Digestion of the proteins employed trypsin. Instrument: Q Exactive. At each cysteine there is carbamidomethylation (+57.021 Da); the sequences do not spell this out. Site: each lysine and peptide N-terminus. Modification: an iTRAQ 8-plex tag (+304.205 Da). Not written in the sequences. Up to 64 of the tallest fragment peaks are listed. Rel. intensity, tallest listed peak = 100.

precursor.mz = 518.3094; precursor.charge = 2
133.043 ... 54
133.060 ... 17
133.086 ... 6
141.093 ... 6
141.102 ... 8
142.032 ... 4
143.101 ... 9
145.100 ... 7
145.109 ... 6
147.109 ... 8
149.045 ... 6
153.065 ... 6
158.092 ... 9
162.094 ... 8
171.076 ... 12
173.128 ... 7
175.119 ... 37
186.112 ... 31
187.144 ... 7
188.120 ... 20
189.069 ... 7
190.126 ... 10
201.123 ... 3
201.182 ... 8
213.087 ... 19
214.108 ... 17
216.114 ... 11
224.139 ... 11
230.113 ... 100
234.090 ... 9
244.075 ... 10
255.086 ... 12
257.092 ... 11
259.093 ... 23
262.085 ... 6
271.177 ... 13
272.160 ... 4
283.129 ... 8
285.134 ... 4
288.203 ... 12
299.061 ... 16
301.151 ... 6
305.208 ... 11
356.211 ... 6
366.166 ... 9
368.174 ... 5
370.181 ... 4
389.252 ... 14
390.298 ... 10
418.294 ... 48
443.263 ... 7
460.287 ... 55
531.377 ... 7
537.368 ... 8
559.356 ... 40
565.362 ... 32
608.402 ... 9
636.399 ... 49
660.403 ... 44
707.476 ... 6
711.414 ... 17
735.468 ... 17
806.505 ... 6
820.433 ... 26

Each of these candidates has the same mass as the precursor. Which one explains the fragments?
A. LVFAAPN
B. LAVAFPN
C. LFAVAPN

LFAVAPN, option C. The matched b and y ions number 6 for A, 4 for B and 8 for C.

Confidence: confident
Fragment assignments: {"y1": 133.06, "y2-NH3": 213.09, "y2": 230.11, "y3": 301.15, "a1": 390.30, "b1": 418.29, "a2": 537.37, "b2": 565.36, "a3": 608.40, "b3": 636.40, "a4": 707.48, "b4": 735.47, "b5": 806.51}